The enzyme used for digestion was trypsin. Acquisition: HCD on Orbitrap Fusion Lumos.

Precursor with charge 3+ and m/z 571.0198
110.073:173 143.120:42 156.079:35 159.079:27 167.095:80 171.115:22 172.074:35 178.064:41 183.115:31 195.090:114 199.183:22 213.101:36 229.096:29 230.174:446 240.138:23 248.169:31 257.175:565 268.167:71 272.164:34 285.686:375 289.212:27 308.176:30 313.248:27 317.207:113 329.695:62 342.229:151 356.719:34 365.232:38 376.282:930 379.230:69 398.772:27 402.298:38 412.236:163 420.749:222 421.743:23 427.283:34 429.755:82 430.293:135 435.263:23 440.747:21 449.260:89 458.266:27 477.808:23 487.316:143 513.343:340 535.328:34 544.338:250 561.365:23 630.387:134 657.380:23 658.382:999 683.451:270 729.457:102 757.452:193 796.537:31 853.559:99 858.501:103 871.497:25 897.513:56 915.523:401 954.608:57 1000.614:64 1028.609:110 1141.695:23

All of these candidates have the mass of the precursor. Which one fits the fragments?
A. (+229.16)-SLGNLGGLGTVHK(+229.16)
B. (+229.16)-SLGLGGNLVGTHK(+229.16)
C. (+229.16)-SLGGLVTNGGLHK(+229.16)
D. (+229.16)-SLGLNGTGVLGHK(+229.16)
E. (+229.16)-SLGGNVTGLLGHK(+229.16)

Best fit: E
In terms of matched b and y ions, the counts are 6 for A, 6 for B, 10 for C, 11 for D and 22 for E.

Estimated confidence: 99%
Peaks accounted for: 658.382 = b5, 376.282 = y1, 257.175 = y2²⁺, 230.174 = whole tag, 915.523 = b8, 285.686 = y3²⁺, 513.343 = y2, 683.451 = y4, 544.338 = b4, 757.452 = b6, 110.073 = immonium H, 342.229 = y4²⁺, 487.316 = b3, 430.293 = b2, 630.387 = a5, 195.090 = internal-GH, 317.207 = b1, 1028.609 = b9, 858.501 = b7, 729.457 = a6, 853.559 = y6, 167.095 = internal-GH-CO, 1000.614 = a9, 954.608 = y7, 897.513 = b8-H2O, 143.120 = internal-LG-CO, 402.298 = a2, 172.074 = internal-GN, 427.283 = y6²⁺, 272.164 = internal-TGL, 796.537 = y5, 308.176 = internal-LGH, 229.096 = internal-GGN, 159.079 = internal-TG, 398.772 = y5²⁺, 289.212 = a1, 1141.695 = b10, 477.808 = y7²⁺, 171.115 = internal-LG